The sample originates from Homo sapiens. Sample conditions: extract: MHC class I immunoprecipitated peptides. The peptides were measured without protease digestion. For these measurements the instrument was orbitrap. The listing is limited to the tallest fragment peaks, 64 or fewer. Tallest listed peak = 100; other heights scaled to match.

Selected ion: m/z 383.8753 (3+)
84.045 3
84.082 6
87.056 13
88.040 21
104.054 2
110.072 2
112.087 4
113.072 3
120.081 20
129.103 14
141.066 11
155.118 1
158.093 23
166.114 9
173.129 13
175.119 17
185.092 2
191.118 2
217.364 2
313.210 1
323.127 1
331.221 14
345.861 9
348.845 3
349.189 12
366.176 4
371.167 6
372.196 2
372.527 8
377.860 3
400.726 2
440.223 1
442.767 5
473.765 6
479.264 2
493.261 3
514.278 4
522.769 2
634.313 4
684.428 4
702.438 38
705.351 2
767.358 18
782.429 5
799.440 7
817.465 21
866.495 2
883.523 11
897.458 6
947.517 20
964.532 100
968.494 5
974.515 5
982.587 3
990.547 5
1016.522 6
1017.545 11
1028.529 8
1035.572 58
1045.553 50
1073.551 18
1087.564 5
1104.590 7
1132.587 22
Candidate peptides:
- NAFDKKDRR (confidence 99%)
Monoisotopic mass: 1148.6051 Da | Error: -0.9 ppm | Intensity explained: 52% | Cleavages seen: 6 of 8 | Precursor neutral mass: 1148.604 Da
Peak annotations:
- Imm-K-17, 84.082
- a1, 87.056
- Imm-D, 88.040
- Imm-R-17, 112.087
- Imm-F, 120.081
- a2, 158.093
- y2^2, 166.114
- y1, 175.119
- y2-18, 313.210
- y2, 331.221
- y8^3, 345.861
- y6-17^2, 400.726
- y7-18^2, 473.765
- y5-18, 684.428
- y5, 702.438
- y6, 817.465
- y7, 964.532
- y8, 1035.572